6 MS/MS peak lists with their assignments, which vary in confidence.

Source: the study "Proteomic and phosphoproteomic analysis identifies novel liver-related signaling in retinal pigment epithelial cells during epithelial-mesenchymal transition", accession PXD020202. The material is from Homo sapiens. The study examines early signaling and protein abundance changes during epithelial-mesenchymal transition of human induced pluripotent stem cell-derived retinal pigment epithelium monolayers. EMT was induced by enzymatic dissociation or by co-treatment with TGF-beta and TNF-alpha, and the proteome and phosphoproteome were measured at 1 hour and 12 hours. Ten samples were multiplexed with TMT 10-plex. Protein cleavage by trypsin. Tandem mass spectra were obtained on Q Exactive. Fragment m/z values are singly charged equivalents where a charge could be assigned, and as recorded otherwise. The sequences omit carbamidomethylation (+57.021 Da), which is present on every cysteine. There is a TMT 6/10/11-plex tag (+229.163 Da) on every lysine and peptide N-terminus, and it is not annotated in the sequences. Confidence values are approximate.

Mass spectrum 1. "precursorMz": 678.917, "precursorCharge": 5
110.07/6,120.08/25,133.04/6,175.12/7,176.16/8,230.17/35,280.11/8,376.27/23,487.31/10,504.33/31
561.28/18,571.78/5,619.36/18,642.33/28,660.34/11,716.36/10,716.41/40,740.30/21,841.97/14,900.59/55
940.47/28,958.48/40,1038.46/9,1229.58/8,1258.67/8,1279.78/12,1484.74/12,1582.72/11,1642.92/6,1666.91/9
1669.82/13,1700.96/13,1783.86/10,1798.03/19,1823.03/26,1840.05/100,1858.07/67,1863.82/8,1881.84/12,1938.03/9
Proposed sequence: S[Phospho]VEDVRPHHTDANNQSACFEAPDQK
Estimated confidence: 90%
Other contenders: -
Mods: phosphorylation on S1
Chemical formula: C133[13C]8H219N40[15N]2O51PS
Theoretical neutral mass: 3389.5502 Da
Intensity explained: 40%
Protein's organism: Homo sapiens
Peaks accounted for: 376.27 -> y1, 504.33 -> y2, 619.36 -> y3, 716.41 -> y4, 740.30 -> b4, 1229.58 -> b8, 1582.72 -> b11, 1881.84 -> b14, 487.31 -> y2-NH3, 642.33 -> b4-H3PO4, 1484.74 -> b11-H3PO4, 1669.82 -> b13-H3PO4, 1783.86 -> b14-H3PO4, 1863.82 -> b14-H2O, 110.07 -> imm. H, 120.08 -> imm. F, 133.04 -> imm. C(cam), 230.17 -> whole tag

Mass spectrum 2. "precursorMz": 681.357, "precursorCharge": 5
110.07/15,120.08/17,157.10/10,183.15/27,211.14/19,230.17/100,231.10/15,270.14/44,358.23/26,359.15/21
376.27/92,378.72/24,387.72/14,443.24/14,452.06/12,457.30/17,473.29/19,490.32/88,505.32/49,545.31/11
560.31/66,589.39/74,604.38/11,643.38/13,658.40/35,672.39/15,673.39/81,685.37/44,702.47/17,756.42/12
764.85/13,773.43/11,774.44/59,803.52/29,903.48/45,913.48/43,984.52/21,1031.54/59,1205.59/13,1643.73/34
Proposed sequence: DISILQCHGDCDPLVPLMFGSLTVEK
Estimated confidence: 90%
Other contenders: -
Mods: only the fixed ones
Chemical formula: C144[13C]8H246N34[15N]2O45S3
Theoretical neutral mass: 3401.7439 Da
Intensity explained: 27%
Protein's organism: Homo sapiens
Peaks accounted for: 376.27 -> y1, 505.32 -> y2, 604.38 -> y3, 545.31 -> b3, 658.40 -> b4, 1643.73 -> b12, 110.07 -> imm. H, 120.08 -> imm. F, 230.17 -> whole tag

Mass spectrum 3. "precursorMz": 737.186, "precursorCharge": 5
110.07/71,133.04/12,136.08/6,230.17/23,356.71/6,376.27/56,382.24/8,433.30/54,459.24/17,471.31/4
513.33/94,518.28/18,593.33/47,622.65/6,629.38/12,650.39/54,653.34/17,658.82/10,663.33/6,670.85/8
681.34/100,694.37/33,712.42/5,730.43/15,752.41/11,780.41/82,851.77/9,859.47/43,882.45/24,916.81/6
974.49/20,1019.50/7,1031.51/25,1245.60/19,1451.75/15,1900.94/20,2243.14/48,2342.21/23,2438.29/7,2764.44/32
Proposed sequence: NSSYVHGGVDASGKPQEAVYGQNDIHHK
Estimated confidence: 99%
Other contenders: -
Mods: only the fixed ones
Chemical formula: C152[13C]12H252N43[15N]3O50
Theoretical neutral mass: 3680.8904 Da
Intensity explained: 69%
Protein's organism: Homo sapiens
Peaks accounted for: 376.27 -> y1, 513.33 -> y2, 650.39 -> y3, 382.24 -> y4 2+, 670.85 -> y9 2+, 1451.75 -> y23 2+, 518.28 -> b3, 681.34 -> b4, 780.41 -> b5, 459.24 -> b6 2+, 974.49 -> b7, 1031.51 -> b8, 1245.60 -> b10, 658.82 -> b11 2+, 2243.14 -> b18, 2342.21 -> b19, 663.33 -> b4-H2O, 653.34 -> a4, 752.41 -> a5, 712.42 -> KPQE internal, 110.07 -> imm. H, 136.08 -> imm. Y, 230.17 -> whole tag

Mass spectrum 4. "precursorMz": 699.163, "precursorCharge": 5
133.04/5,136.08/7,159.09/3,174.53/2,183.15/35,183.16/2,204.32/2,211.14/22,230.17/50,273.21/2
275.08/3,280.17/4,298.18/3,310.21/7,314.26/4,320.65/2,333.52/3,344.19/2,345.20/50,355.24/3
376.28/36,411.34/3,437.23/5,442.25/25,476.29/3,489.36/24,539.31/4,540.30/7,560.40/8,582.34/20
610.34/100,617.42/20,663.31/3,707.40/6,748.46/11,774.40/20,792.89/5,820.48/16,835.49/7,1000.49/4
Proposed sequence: DPPAASTMQVLLLTSAEDLDCTPGFQQK
Estimated confidence: 60%
Other contenders: something else, 40%
Peaks accounted for: 376.28 -> y1, 345.20 -> b1, 442.25 -> b2, 539.31 -> b3, 610.34 -> b4, 1000.49 -> b8, 582.34 -> a4, 133.04 -> imm. C(cam), 230.17 -> whole tag

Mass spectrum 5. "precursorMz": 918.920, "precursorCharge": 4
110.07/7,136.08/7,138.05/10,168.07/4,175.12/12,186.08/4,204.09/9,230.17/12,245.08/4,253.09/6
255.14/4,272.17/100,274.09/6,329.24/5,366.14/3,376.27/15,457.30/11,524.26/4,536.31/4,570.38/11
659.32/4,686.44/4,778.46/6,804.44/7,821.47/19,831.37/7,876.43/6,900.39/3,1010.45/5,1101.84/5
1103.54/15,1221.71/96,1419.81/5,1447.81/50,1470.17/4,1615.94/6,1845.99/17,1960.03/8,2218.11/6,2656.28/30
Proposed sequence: VQIPVSRPDPEPVSDNEEDS[Phospho]YDEEIHDPR
Estimated confidence: 65%
Other contenders: VQIPVSRPDPEPVSDNEEDSY[Phospho]DEEIHDPR, 20%; something else, 15%
These differ only in where the modification sits.
Protein's organism: Homo sapiens
Peaks accounted for, assuming the first: 175.12 -> y1, 272.17 -> y2, 524.26 -> y4, 1010.45 -> y8, 329.24 -> b1, 457.30 -> b2, 570.38 -> b3, 1221.71 -> b9, 1447.81 -> b11, 1845.99 -> b15, 1960.03 -> b16, 2218.11 -> b18, 255.14 -> y2-NH3, 1419.81 -> a11, 245.08 -> ED internal, 253.09 -> HD internal, 110.07 -> imm. H, 136.08 -> imm. Y, 230.17 -> whole tag

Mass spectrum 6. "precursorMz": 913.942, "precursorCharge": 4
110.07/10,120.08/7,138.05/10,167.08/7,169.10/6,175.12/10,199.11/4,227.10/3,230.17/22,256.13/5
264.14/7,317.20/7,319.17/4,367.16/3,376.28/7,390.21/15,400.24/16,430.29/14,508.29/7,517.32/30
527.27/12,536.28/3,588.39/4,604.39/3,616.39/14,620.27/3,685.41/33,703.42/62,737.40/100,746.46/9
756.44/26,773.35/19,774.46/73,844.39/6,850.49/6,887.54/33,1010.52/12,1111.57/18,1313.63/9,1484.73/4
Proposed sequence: SISVSALPASDS[Phospho]PTPSFSEGLSDTCIPLHASGR
Estimated confidence: 45%
Other contenders: SISVSALPASDSPT[Phospho]PSFSEGLSDTCIPLHASGR, 20%; SISVSALPASDSPTPSFS[Phospho]EGLSDTCIPLHASGR, 10%; SISVSALPAS[Phospho]DSPTPSFSEGLSDTCIPLHASGR, 10%
These differ only in where the modification sits.
Protein's organism: Homo sapiens
Peaks accounted for, assuming the first: 175.12 -> y1, 319.17 -> y3, 390.21 -> y4, 527.27 -> y5, 264.14 -> y5 2+, 737.40 -> y7, 850.49 -> y8, 1010.52 -> y9, 1111.57 -> y10, 1313.63 -> y12, 317.20 -> b1, 430.29 -> b2, 517.32 -> b3, 616.39 -> b4, 703.42 -> b5, 774.46 -> b6, 887.54 -> b7, 685.41 -> b5-H2O, 756.44 -> b6-H2O, 588.39 -> a4, 746.46 -> a6, 169.10 -> PA internal, 199.11 -> PT internal, 256.13 -> PAS internal, 110.07 -> imm. H, 120.08 -> imm. F, 230.17 -> whole tag